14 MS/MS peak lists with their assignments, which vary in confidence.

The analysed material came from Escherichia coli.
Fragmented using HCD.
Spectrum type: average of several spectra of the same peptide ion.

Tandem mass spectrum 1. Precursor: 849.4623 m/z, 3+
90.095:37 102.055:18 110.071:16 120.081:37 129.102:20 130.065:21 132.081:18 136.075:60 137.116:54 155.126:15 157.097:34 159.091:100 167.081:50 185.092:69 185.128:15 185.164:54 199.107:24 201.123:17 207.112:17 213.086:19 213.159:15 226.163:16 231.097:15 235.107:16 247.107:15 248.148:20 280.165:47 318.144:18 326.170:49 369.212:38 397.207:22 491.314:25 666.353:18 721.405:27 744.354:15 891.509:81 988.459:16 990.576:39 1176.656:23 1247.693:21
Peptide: VIPSIAYTEPEVAWVGLTEK[Label:13C(6)15N(2)]EAK[Label:13C(6)15N(2)]
ID confidence: very likely
Elemental formula: C105[13C]12H184N22[15N]4O36
Explained peaks:
90.095 37 ?
102.055 18 E immonium
110.071 16 ?
120.081 37 ?
129.102 20 ?
130.065 21 ?
132.081 18 ?
136.075 60 Y immonium
137.116 54 y1-18
155.126 15 y1
157.097 34 ?
159.091 100 W immonium
167.081 50 ?
185.092 69 ?
185.128 15 ?
185.164 54 a2
199.107 24 ?
201.123 17 ?
207.112 17 ?
213.086 19 ?
213.159 15 b2
226.163 16 y2
231.097 15 ?
235.107 16 ?
247.107 15 ?
248.148 20 ?
280.165 47 ?
318.144 18 ?
326.170 49 int(PEV)
369.212 38 int(PSIA)
397.207 22 int(PEVA)
491.314 25 y4
666.353 18 ?
721.405 27 y6
744.354 15 ?
891.509 81 y8
988.459 16 ?
990.576 39 y9
1176.656 23 y10
1247.693 21 y11

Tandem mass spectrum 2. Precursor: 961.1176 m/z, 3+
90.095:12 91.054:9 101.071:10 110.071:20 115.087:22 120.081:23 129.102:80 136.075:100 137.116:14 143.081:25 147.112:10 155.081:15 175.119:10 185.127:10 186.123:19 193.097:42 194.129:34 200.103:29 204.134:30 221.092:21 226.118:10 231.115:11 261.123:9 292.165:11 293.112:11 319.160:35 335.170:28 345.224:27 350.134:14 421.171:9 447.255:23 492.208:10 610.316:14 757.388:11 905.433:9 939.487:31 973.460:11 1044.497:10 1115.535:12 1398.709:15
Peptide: AAGYELGKDITLAM[Carbamidomethyl]DC[Carbamidomethyl]AASEFYKDGK
ID confidence: likely
Lower-ranked matches: AAGYELGKDITLAMD[Carbamidomethyl]C[Carbamidomethyl]AASEFYKDGK (long shot); AAGYELGK[Carbamidomethyl]DITLAMDC[Carbamidomethyl]AASEFYKDGK (long shot)
Same sequence; the site is what is uncertain.
Explained peaks (first sequence):
90.095 12 ?
91.054 9 ?
101.071 10 ?
110.071 20 ?
115.087 22 a2
120.081 23 F immonium
129.102 80 y1-18
136.075 100 Y immonium
137.116 14 ?
143.081 25 b2
147.112 10 y1
155.081 15 ?
175.119 10 ?
185.127 10 int(LA)
186.123 19 y2-18
193.097 42 int(GY-28)
194.129 34 ?
200.103 29 b3
204.134 30 y2
221.092 21 int(GY)
226.118 10 ?
231.115 11 ?
261.123 9 ?
292.165 11 int(YK)
293.112 11 int(YE)
319.160 35 y3
335.170 28 ?
345.224 27 ?
350.134 14 int(GYE)
421.171 9 int(AGYE)
447.255 23 y4
492.208 10 b5
610.316 14 y5
757.388 11 y6
905.433 9 b9
939.487 31 ?
973.460 11 y8
1044.497 10 y9
1115.535 12 y10
1398.709 15 ?

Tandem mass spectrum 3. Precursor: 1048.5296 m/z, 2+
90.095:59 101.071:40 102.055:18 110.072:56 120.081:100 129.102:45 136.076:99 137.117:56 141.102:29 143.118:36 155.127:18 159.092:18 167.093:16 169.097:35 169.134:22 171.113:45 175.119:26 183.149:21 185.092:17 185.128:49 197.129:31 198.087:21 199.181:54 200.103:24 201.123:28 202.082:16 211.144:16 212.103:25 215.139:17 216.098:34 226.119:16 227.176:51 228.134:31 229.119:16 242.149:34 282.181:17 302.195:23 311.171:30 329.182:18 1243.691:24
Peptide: GLAQGTDVS[Carbamyl]FGSFGLK[Carbamyl]AVGR[Carbamyl]
ID confidence: toss-up
Explained peaks:
90.095 59 ?
101.071 40 Q immonium
102.055 18 ?
110.072 56 ?
120.081 100 F immonium
129.102 45 ?
136.076 99 ?
137.117 56 ?
141.102 29 ?
143.118 36 a2
155.127 18 ?
159.092 18 ?
167.093 16 ?
169.097 35 ?
169.134 22 ?
171.113 45 b2
175.119 26 ?
183.149 21 ?
185.092 17 ?
185.128 49 ?
197.129 31 ?
198.087 21 ?
199.181 54 ?
200.103 24 ?
201.123 28 ?
202.082 16 ?
211.144 16 ?
212.103 25 ?
215.139 17 ?
216.098 34 ?
226.119 16 ?
227.176 51 ?
228.134 31 ?
229.119 16 ?
242.149 34 b3
282.181 17 ?
302.195 23 ?
311.171 30 ?
329.182 18 ?
1243.691 24 ?

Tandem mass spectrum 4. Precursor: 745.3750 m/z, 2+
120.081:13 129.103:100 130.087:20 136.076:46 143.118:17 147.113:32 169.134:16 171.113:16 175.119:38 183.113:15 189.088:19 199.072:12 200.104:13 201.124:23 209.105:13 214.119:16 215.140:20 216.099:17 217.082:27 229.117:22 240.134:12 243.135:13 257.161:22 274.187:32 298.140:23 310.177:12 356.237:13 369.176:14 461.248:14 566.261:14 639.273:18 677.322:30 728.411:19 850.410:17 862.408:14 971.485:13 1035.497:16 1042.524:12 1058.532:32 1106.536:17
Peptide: VAGGVAGQGVQSAM[Oxidation]NK
ID confidence: very likely
Elemental formula: C60H104N20O22S
Explained peaks:
120.081 13 ?
129.103 100 y1-18
130.087 20 y1-17
136.076 46 ?
143.118 17 a2
147.113 32 y1
169.134 16 ?
171.113 16 b2
175.119 38 ?
183.113 15 ?
189.088 19 ?
199.072 12 ?
200.104 13 ?
201.124 23 ?
209.105 13 ?
214.119 16 ?
215.140 20 ?
216.099 17 ?
217.082 27 ?
229.117 22 ?
240.134 12 ?
243.135 13 ?
257.161 22 ?
274.187 32 ?
298.140 23 ?
310.177 12 ?
356.237 13 ?
369.176 14 ?
461.248 14 ?
566.261 14 y5
639.273 18 ?
677.322 30 ?
728.411 19 ?
850.410 17 y8
862.408 14 ?
971.485 13 y10-64
1035.497 16 y10
1042.524 12 y11-64
1058.532 32 ?
1106.536 17 y11

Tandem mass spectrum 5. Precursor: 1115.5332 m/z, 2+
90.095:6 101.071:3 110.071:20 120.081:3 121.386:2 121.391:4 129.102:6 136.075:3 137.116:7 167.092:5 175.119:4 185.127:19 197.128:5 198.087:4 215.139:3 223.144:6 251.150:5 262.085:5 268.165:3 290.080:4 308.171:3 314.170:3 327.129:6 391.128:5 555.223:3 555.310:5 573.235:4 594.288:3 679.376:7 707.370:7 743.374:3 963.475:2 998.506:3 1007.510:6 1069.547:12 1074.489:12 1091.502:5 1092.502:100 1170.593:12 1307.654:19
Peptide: M[Oxidation]NELM[Carbamidomethyl]ALHTGQSLEQIER[Carbamidomethyl]
ID confidence: long shot
Lower-ranked matches: M[Oxidation]NELMALH[Carbamidomethyl]TGQSLEQIER[Carbamidomethyl] (long shot); M[Oxidation]NELMALHTGQSLEQIE[Carbamidomethyl]R[Carbamidomethyl] (long shot)
Same sequence; the site is what is uncertain.
Explained peaks (first sequence):
90.095 6 ?
101.071 3 Q immonium
110.071 20 H immonium
120.081 3 ?
121.386 2 ?
121.391 4 ?
129.102 6 ?
136.075 3 ?
137.116 7 ?
167.092 5 ?
175.119 4 ?
185.127 19 ?
197.128 5 ?
198.087 4 b2-64
215.139 3 ?
223.144 6 ?
251.150 5 ?
262.085 5 b2
268.165 3 ?
290.080 4 ?
308.171 3 ?
314.170 3 ?
327.129 6 b3-64
391.128 5 b3
555.223 3 ?
555.310 5 ?
573.235 4 ?
594.288 3 ?
679.376 7 ?
707.370 7 ?
743.374 3 ?
963.475 2 ?
998.506 3 ?
1007.510 6 ?
1069.547 12 ?
1074.489 12 ?
1091.502 5 ?
1092.502 100 ?
1170.593 12 ?
1307.654 19 ?

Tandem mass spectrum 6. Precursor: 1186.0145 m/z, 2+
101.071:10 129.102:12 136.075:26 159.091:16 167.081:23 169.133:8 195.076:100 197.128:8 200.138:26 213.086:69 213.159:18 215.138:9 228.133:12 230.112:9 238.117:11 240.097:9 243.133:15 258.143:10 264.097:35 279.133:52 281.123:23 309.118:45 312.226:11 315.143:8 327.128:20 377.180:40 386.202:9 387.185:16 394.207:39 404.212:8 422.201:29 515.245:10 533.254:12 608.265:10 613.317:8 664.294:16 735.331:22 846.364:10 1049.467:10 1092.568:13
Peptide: EMNIADY[Carbamidomethyl]DAELWQAMEQEK
ID confidence: very likely
Elemental formula: C101H151N25O37S2
Explained peaks:
101.071 10 Q immonium
129.102 12 y1-18
136.075 26 Y immonium
159.091 16 W immonium
167.081 23 ?
169.133 8 ?
195.076 100 ?
197.128 8 ?
200.138 26 ?
213.086 69 ?
213.159 18 ?
215.138 9 ?
228.133 12 ?
230.112 9 ?
238.117 11 ?
240.097 9 ?
243.133 15 ?
258.143 10 y2-18
264.097 35 ?
279.133 52 ?
281.123 23 ?
309.118 45 ?
312.226 11 ?
315.143 8 ?
327.128 20 ?
377.180 40 ?
386.202 9 y3-18
387.185 16 y3-17
394.207 39 ?
404.212 8 y3
422.201 29 ?
515.245 10 y4-18
533.254 12 y4
608.265 10 ?
613.317 8 ?
664.294 16 y5
735.331 22 y6
846.364 10 y7-17
1049.467 10 y8
1092.568 13 ?

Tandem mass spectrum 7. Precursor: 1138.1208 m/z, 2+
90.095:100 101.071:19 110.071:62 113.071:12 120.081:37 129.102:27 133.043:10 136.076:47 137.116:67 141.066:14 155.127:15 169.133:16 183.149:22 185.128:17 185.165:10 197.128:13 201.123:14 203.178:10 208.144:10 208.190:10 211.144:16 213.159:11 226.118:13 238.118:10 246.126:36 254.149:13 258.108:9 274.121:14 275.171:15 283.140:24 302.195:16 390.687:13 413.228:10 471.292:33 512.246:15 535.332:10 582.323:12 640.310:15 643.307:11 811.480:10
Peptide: K[Label:13C(6)15N(2)]VIADIYPGQTQFYVIEFK[Label:13C(6)15N(2)]
ID confidence: toss-up
Explained peaks:
90.095 100 ?
101.071 19 Q immonium
110.071 62 ?
113.071 12 ?
120.081 37 F immonium
129.102 27 ?
133.043 10 ?
136.076 47 Y immonium
137.116 67 y1-18
141.066 14 ?
155.127 15 y1
169.133 16 ?
183.149 22 ?
185.128 17 ?
185.165 10 ?
197.128 13 ?
201.123 14 ?
203.178 10 ?
208.144 10 ?
208.190 10 a2
211.144 16 ?
213.159 11 ?
226.118 13 ?
238.118 10 ?
246.126 36 ?
254.149 13 ?
258.108 9 ?
274.121 14 ?
275.171 15 ?
283.140 24 ?
302.195 16 y2
390.687 13 ?
413.228 10 y3-18
471.292 33 ?
512.246 15 ?
535.332 10 b5
582.323 12 ?
640.310 15 ?
643.307 11 ?
811.480 10 b7

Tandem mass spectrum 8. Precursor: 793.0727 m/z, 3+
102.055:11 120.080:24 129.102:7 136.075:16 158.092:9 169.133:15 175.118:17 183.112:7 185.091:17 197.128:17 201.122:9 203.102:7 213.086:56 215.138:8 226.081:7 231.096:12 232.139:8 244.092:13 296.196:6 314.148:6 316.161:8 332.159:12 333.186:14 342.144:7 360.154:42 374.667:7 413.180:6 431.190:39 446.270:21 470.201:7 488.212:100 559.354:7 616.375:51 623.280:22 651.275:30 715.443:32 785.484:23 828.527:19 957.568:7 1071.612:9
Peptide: [Acetyl]-NGFAGYPVVTEENELVGIITGR
ID confidence: very likely
Elemental formula: C106H165N27O35
Explained peaks:
102.055 11 E immonium
120.080 24 F immonium
129.102 7 ?
136.075 16 Y immonium
158.092 9 y1-17
169.133 15 ?
175.118 17 y1
183.112 7 ?
185.091 17 ?
197.128 17 ?
201.122 9 ?
203.102 7 ?
213.086 56 ?
215.138 8 ?
226.081 7 ?
231.096 12 ?
232.139 8 y2
244.092 13 ?
296.196 6 int(PVV)
314.148 6 ?
316.161 8 y3-17
332.159 12 ?
333.186 14 y3
342.144 7 ?
360.154 42 ?
374.667 7 ?
413.180 6 ?
431.190 39 ?
446.270 21 y4
470.201 7 ?
488.212 100 ?
559.354 7 y5
616.375 51 y6
623.280 22 ?
651.275 30 ?
715.443 32 y7
785.484 23 ?
828.527 19 y8
957.568 7 y9
1071.612 9 y10

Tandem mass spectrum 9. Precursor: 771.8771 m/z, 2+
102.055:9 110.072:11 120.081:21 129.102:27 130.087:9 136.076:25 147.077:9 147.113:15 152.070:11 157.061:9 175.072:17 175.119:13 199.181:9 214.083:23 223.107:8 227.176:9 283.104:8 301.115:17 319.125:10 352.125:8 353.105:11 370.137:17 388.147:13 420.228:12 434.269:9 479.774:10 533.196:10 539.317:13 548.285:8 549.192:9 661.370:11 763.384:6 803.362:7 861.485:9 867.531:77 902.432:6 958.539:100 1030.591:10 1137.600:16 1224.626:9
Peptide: SSGSSY[Oxidation]PSLLQC[Carbamidomethyl]LK
ID confidence: near certain
Elemental formula: C65H107N17O24S
Explained peaks:
102.055 9 ?
110.072 11 ?
120.081 21 ?
129.102 27 y1-18
130.087 9 y1-17
136.076 25 Y immonium
147.077 9 a2
147.113 15 y1
152.070 11 ?
157.061 9 b2-18
175.072 17 b2
175.119 13 ?
199.181 9 int(LL-28)
214.083 23 b3-18
223.107 8 ?
227.176 9 int(LL)
283.104 8 ?
301.115 17 b4-18
319.125 10 b4
352.125 8 ?
353.105 11 ?
370.137 17 ?
388.147 13 b5-18
420.228 12 y3
434.269 9 ?
479.774 10 y8^2
533.196 10 ?
539.317 13 int(PSLLQ)
548.285 8 y4
549.192 9 ?
661.370 11 y5
763.384 6 ?
803.362 7 ?
861.485 9 y7
867.531 77 ?
902.432 6 ?
958.539 100 y8
1030.591 10 ?
1137.600 16 y9
1224.626 9 y10

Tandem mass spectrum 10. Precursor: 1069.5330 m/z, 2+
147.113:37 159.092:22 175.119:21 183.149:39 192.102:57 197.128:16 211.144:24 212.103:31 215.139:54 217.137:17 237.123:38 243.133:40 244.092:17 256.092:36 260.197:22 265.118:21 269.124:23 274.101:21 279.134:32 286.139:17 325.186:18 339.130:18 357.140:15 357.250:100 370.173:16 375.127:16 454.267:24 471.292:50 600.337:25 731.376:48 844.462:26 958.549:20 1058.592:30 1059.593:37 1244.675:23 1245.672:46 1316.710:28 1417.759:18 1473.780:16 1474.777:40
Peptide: YTNGTQGTAWTLIMENPLK
ID confidence: near certain
Elemental formula: C95H148N24O30S
Explained peaks:
147.113 37 y1
159.092 22 W immonium
175.119 21 ?
183.149 39 int(PL-28)
192.102 57 ?
197.128 16 int(TL-18)
211.144 24 int(PL)
212.103 31 int(NP)
215.139 54 int(TL)
217.137 17 ?
237.123 38 a2
243.133 40 ?
244.092 17 int(EN)
256.092 36 ?
260.197 22 y2
265.118 21 b2
269.124 23 ?
274.101 21 ?
279.134 32 ?
286.139 17 ?
325.186 18 int(NPL)
339.130 18 ?
357.140 15 ?
357.250 100 y3
370.173 16 ?
375.127 16 int(MEN)
454.267 24 y4-17
471.292 50 y4
600.337 25 y5
731.376 48 y6
844.462 26 y7
958.549 20 ?
1058.592 30 y9
1059.593 37 y9 13C
1244.675 23 y10
1245.672 46 ?
1316.710 28 ?
1417.759 18 ?
1473.780 16 y13
1474.777 40 ?

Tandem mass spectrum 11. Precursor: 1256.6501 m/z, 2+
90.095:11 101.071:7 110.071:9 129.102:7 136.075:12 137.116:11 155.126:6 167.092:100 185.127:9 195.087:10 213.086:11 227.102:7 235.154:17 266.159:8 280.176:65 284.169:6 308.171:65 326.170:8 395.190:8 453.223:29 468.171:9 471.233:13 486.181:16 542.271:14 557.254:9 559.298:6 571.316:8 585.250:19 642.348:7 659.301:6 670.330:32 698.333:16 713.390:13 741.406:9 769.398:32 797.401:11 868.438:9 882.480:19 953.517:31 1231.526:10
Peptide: [Carboxymethyl]-HIYAQVIAPNGSEVLVAASTVEK[Carboxymethyl]
ID confidence: toss-up
Lower-ranked matches: GQDAKAAYDAGAIYGGLIFVATSPR (long shot)
More than one peptide fits the precursor and some of the fragments.
Explained peaks (first sequence):
90.095 11 ?
101.071 7 Q immonium
110.071 9 H immonium
129.102 7 ?
136.075 12 Y immonium
137.116 11 ?
155.126 6 ?
167.092 100 ?
185.127 9 ?
195.087 10 ?
213.086 11 ?
227.102 7 ?
235.154 17 ?
266.159 8 ?
280.176 65 ?
284.169 6 ?
308.171 65 ?
326.170 8 ?
395.190 8 ?
453.223 29 ?
468.171 9 ?
471.233 13 ?
486.181 16 ?
542.271 14 ?
557.254 9 ?
559.298 6 ?
571.316 8 ?
585.250 19 ?
642.348 7 ?
659.301 6 ?
670.330 32 ?
698.333 16 ?
713.390 13 ?
741.406 9 ?
769.398 32 b14^2
797.401 11 ?
868.438 9 ?
882.480 19 ?
953.517 31 ?
1231.526 10 ?

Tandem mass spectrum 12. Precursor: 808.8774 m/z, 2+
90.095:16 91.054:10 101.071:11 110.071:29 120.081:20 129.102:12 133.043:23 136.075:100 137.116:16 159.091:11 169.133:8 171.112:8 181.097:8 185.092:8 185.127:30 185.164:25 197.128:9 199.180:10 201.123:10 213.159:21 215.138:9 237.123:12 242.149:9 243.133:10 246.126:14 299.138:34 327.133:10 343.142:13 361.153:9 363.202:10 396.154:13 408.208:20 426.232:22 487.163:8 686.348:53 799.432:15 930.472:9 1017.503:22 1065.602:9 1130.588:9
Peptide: YYC[Carbamidomethyl]LSMLPYPSGR[Label:13C(6)15N(4)]
ID confidence: near certain
Elemental formula: C67[13C]6H107N13[15N]4O20S2
Explained peaks:
90.095 16 ?
91.054 10 ?
101.071 11 ?
110.071 29 ?
120.081 20 ?
129.102 12 ?
133.043 23 C(cam) immonium
136.075 100 Y immonium
137.116 16 ?
159.091 11 ?
169.133 8 ?
171.112 8 ?
181.097 8 ?
185.092 8 int(PS)
185.127 30 y1
185.164 25 ?
197.128 9 ?
199.180 10 ?
201.123 10 int(LS)
213.159 21 ?
215.138 9 ?
237.123 12 ?
242.149 9 y2
243.133 10 ?
246.126 14 ?
299.138 34 a2
327.133 10 b2
343.142 13 int(C[Carbamidomethyl]LS-18)
361.153 9 int(C[Carbamidomethyl]LS)
363.202 10 ?
396.154 13 ?
408.208 20 ?
426.232 22 y4
487.163 8 b3
686.348 53 y6
799.432 15 y7
930.472 9 y8
1017.503 22 y9
1065.602 9 ?
1130.588 9 y10

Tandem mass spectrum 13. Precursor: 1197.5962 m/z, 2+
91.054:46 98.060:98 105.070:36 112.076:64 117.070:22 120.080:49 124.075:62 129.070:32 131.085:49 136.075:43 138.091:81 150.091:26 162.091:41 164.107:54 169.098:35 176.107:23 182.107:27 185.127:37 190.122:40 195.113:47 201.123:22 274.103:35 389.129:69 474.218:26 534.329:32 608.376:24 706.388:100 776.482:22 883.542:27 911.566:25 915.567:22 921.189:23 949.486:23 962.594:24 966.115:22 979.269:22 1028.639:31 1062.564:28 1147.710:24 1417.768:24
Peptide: SGEDIFGDGVLEILQDGFGFLR[Label:13C(6)15N(4)]
ID confidence: very likely
Elemental formula: C102[13C]6H162N22[15N]4O35
Explained peaks:
91.054 46 ?
98.060 98 ?
105.070 36 ?
112.076 64 ?
117.070 22 ?
120.080 49 F immonium
124.075 62 ?
129.070 32 ?
131.085 49 ?
136.075 43 ?
138.091 81 ?
150.091 26 ?
162.091 41 ?
164.107 54 ?
169.098 35 ?
176.107 23 ?
182.107 27 ?
185.127 37 y1
190.122 40 ?
195.113 47 ?
201.123 22 ?
274.103 35 b3
389.129 69 b4
474.218 26 ?
534.329 32 ?
608.376 24 ?
706.388 100 y6
776.482 22 ?
883.542 27 ?
911.566 25 ?
915.567 22 ?
921.189 23 ?
949.486 23 ?
962.594 24 ?
966.115 22 ?
979.269 22 ?
1028.639 31 ?
1062.564 28 y9
1147.710 24 ?
1417.768 24 y12

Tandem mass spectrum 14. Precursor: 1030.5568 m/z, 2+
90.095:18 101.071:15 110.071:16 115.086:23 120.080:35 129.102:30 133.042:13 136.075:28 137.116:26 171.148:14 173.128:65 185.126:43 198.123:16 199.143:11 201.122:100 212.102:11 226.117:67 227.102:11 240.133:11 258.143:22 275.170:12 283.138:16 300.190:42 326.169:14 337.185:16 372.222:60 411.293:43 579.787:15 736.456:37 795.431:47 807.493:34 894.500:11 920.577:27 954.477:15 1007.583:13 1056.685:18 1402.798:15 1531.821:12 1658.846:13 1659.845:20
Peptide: TVVVEGC[Carboxymethyl]EEK[Label:13C(6)15N(2)]LAPLDLIR[Label:13C(6)15N(4)]
ID confidence: very likely
Elemental formula: C77[13C]12H152N16[15N]6O30S
Explained peaks:
90.095 18 ?
101.071 15 ?
110.071 16 ?
115.086 23 ?
120.080 35 ?
129.102 30 ?
133.042 13 ?
136.075 28 ?
137.116 26 ?
171.148 14 ?
173.128 65 a2
185.126 43 y1
198.123 16 ?
199.143 11 ?
201.122 100 b2
212.102 11 ?
226.117 67 ?
227.102 11 ?
240.133 11 ?
258.143 22 ?
275.170 12 ?
283.138 16 ?
300.190 42 b3
326.169 14 int(PLD)
337.185 16 ?
372.222 60 ?
411.293 43 y3
579.787 15 ?
736.456 37 y6
795.431 47 ?
807.493 34 y7
894.500 11 ?
920.577 27 y8
954.477 15 ?
1007.583 13 ?
1056.685 18 y9
1402.798 15 ?
1531.821 12 ?
1658.846 13 ?
1659.845 20 ?